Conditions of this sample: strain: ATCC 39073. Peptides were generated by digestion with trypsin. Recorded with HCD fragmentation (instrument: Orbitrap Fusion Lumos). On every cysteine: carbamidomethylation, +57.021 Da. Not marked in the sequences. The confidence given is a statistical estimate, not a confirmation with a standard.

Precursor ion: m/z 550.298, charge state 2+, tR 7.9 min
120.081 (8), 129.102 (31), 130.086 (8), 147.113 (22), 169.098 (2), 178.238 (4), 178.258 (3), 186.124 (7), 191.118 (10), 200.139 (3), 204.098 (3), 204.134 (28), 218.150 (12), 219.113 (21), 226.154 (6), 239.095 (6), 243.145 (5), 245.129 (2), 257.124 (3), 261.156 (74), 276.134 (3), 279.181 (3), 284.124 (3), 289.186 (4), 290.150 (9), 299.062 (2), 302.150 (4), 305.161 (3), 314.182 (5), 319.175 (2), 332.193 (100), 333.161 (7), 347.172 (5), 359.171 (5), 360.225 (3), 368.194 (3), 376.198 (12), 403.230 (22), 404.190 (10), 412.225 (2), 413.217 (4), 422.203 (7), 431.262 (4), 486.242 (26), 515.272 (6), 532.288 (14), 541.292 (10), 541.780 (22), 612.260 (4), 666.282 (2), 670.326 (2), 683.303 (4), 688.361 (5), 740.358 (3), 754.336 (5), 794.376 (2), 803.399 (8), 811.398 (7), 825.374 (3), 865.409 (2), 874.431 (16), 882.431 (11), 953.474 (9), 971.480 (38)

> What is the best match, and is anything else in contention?
KPADQEAAAAK
How sure: high, 90%

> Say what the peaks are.
  147.11 y1
  218.15 y2
  289.19 y3
  360.23 y4
  431.26 y5
  688.36 y7
  803.40 y8
  874.43 y9
  971.48 y10
  486.24 y10(2+)
  226.15 b2
  412.23 b4
  740.36 b7
  811.40 b8
  882.43 b9
  953.47 b10
  129.10 y1-H2O
  130.09 y1-NH3
  200.14 y2-H2O
  279.18 b3-H2O
  794.38 b8-NH3
  865.41 b9-NH3
  541.29 precursor-H2O(2+)
  541.78 precursor-NH3(2+)
  284.12 internal PAD
  612.26 internal PADQEA

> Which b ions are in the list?
b2, b4, b7, b8, b9 and b10.

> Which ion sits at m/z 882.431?
The peak at m/z 882.431 comes from b9, that is, the first 9 residues (KPADQEAAA), charge 1+.